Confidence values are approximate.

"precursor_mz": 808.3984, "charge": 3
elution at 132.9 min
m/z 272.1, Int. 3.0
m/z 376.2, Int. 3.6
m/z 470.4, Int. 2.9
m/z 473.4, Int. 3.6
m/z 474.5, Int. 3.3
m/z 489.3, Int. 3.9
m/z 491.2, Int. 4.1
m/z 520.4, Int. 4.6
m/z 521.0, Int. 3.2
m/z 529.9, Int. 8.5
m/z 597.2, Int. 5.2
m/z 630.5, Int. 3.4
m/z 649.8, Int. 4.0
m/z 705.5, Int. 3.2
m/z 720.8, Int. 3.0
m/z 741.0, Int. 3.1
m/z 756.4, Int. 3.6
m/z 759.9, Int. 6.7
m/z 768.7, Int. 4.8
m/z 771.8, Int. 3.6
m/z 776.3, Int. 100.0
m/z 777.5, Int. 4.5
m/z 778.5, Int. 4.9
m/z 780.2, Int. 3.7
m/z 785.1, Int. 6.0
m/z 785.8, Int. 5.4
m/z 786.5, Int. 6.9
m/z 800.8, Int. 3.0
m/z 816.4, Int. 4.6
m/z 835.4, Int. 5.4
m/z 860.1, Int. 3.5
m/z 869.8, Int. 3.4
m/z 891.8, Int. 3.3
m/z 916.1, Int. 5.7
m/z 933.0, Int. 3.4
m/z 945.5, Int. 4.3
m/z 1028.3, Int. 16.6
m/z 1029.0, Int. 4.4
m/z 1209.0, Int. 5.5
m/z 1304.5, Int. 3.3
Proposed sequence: [TMT6plex]-SLSPAATVTAELHYEQGS[Phospho]PR, 50%
Neutral mass: 2422.173 Da
Assignments: 272.1: y2, 489.3: a3, 756.4: b6

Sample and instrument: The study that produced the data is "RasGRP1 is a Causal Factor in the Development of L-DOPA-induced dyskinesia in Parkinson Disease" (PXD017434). Sample organism: Mus musculus. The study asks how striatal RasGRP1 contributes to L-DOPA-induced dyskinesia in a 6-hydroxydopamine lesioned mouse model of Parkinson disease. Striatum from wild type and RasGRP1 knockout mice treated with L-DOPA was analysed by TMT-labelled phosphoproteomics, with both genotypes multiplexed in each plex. Sample details: material: striatum; treatment: L-DOPA; extract: phosphopeptide enrichment (Fe-NTA). The digesting enzyme was trypsin. Which instrument and fragmentation? Orbitrap Fusion and CID. Fragment masses are of low resolution, good to about 0.5 m/z.